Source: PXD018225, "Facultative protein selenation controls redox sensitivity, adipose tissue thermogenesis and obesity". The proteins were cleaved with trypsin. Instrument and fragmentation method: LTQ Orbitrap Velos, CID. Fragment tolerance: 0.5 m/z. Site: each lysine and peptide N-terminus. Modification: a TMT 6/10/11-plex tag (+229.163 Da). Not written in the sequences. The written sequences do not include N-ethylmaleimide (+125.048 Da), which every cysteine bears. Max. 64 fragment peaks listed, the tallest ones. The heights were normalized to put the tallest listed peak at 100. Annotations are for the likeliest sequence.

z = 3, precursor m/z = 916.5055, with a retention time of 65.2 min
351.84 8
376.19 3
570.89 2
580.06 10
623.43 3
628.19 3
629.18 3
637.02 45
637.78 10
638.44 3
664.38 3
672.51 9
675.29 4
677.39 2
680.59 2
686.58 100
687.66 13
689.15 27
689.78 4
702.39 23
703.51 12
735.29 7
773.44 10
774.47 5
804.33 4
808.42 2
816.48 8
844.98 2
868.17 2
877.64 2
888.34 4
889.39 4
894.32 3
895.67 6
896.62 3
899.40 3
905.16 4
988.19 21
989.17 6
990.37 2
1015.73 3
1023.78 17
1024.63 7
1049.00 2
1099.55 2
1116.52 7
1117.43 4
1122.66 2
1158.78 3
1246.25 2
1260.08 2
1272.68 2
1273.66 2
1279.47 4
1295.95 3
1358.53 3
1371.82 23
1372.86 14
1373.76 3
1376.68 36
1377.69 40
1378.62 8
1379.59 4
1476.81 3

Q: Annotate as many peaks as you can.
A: 686.58 b8++, 637.02 b7++, 1376.68 y9, 689.15 y9++, 1371.82 b8, 702.39 y4 or b2, 988.19 b12++, 1023.78 y15++ or b13++, 1372.86 b8 M+1, 773.44 y5, 580.06 b6++, 816.48 b10++, 1116.52 y7, 774.47 y5 M+1, 1117.43 y7 M+1, 376.19 y1, 1158.78 b6, 677.39 b8-H2O++, 1272.68 b7, 1099.55 y7-NH3, 1273.66 b7 M+1

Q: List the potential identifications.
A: KDLLTENVPYCDAPTQK (0.99)

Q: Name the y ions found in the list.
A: y1, y5, y7 and y9.

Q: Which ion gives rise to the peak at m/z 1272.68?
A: Peak m/z 1272.68 -> b7: the first 7 residues (KDLLTEN), charge 1+.

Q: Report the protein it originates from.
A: Complex III assembly factor LYRM7 (Lyrm7, Q9DA03), residues 87 to 103.